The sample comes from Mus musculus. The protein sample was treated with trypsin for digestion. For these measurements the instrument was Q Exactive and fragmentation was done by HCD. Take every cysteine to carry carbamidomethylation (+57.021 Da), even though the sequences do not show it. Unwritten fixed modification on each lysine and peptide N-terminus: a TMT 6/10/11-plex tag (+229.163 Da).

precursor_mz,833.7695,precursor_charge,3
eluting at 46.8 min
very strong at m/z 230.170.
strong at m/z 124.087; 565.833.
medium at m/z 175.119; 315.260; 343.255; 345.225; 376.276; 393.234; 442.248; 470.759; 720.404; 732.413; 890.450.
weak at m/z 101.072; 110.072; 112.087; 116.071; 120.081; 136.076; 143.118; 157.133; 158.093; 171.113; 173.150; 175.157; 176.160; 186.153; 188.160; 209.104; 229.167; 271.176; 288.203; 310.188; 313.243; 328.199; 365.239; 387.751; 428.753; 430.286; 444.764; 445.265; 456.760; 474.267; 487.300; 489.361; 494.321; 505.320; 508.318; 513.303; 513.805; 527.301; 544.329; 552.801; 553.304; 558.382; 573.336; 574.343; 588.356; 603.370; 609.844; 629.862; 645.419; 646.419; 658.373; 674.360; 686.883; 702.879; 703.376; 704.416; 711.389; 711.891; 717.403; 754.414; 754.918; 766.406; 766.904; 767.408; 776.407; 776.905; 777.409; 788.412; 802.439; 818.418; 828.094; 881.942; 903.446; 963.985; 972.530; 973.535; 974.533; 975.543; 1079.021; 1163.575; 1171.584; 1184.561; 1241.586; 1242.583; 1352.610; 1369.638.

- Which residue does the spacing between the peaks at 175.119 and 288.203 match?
  The gap equals 113.084 and corresponds to leucine or isoleucine (L/I), which has a residue mass of 113.084.

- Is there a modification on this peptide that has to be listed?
  No modification to report.

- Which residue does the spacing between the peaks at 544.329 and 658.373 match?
  It works out to 114.044, which fits asparagine (N) (residue mass 114.043).

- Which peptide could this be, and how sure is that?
    ISNNKDQGGYEDFVEGLR (confidence 99%)

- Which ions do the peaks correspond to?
  175.12,y(1)
288.20,y(2)
345.23,y(3)
474.27,y(4)
573.34,y(5)
720.40,y(6)
1184.56,y(10)
1241.59,y(11)
1369.64,y(12)
1079.02,y(17) 2+
343.26,b(1)
430.29,b(2)
544.33,b(3)
658.37,b(4)
508.32,b(5) 2+
565.83,b(6) 2+
629.86,b(7) 2+
686.88,b(9) 2+
890.45,b(12) 2+
963.99,b(13) 2+
158.09,y(1)-NH3
271.18,y(2)-NH3
328.20,y(3)-NH3
703.38,y(6)-NH3
1352.61,y(12)-NH3
527.30,b(3)-NH3
881.94,b(12)-NH3 2+
315.26,a(1)
828.09,p-NH3 3+
101.07,imm(Q)
112.09,imm(R-NH3)
120.08,imm(F)
136.08,imm(Y)
230.17,intact tag
1242.58,y(11) isotope

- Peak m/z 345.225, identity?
  Peak m/z 345.225 -> y(3): the last 3 residues (GLR), charge 1+.

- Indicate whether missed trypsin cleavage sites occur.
  The missed-cleavage count is 1, with no cut after K5.

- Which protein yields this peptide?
  Myosin light chain 1/3, skeletal muscle isoform (Myl1, P05977), residues 114 to 131.